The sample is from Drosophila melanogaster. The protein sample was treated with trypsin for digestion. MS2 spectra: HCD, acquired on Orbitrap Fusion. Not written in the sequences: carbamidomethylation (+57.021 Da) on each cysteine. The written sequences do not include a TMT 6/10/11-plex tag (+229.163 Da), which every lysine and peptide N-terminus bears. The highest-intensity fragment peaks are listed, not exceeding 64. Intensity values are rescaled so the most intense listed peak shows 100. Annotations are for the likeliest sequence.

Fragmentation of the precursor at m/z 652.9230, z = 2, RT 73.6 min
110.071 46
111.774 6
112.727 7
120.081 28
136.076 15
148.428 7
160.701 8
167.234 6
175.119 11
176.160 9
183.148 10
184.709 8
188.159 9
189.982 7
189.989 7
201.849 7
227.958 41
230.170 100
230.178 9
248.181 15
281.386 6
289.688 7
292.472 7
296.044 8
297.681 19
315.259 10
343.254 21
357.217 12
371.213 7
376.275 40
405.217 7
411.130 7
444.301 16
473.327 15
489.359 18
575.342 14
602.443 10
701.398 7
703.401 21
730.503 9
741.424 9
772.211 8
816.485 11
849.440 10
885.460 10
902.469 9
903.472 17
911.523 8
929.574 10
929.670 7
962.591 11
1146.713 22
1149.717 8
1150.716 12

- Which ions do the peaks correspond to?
  230.170 = tag ion; 315.259 = a1; 343.254 = b1; 376.275 = y1; 444.301 = b2; 489.359 = y2; 575.342 = b3; 602.443 = y3; 703.401 = b4; 730.503 = y4; 816.485 = b5; 929.574 = b6; 962.591 = y6

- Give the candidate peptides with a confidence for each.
  LTMQLIK
Probability correct: 99%

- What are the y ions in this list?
  y1, y2, y3, y4 and y6.

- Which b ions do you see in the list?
  b1, b2, b3, b4, b5 and b6.

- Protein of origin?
  Protein Peter pan (ppan, Q9VDE5), residues 277 to 283.

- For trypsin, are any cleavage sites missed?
  Missed cleavages: none.